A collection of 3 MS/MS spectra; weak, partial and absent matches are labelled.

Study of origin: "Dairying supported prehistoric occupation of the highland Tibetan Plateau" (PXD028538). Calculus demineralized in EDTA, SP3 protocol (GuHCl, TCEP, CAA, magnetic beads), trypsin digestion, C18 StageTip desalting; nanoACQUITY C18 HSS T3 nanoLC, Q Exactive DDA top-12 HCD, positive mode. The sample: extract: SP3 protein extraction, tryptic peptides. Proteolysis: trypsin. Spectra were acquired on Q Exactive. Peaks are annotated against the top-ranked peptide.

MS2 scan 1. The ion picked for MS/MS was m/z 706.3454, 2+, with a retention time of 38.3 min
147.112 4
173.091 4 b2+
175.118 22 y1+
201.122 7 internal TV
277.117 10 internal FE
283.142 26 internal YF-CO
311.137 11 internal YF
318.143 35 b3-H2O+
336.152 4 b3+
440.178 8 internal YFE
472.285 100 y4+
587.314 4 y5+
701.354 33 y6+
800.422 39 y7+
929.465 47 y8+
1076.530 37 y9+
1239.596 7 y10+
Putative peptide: ATYFEVNDPTVR (very high, 99%)

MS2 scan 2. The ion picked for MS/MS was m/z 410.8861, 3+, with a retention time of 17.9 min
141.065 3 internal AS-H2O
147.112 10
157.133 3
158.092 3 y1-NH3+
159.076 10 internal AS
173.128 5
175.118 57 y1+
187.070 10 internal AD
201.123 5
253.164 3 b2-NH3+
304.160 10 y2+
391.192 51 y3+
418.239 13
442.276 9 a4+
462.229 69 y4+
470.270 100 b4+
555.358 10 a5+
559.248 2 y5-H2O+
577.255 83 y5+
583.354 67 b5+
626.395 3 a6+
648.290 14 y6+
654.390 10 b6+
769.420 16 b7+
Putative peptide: LRAELADASER (very high, 98%)

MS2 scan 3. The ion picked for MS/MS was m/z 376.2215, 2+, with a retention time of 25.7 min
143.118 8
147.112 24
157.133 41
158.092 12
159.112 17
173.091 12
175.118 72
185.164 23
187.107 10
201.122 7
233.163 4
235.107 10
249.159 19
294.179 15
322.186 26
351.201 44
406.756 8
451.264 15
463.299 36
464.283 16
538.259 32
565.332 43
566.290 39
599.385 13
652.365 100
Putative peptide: unknown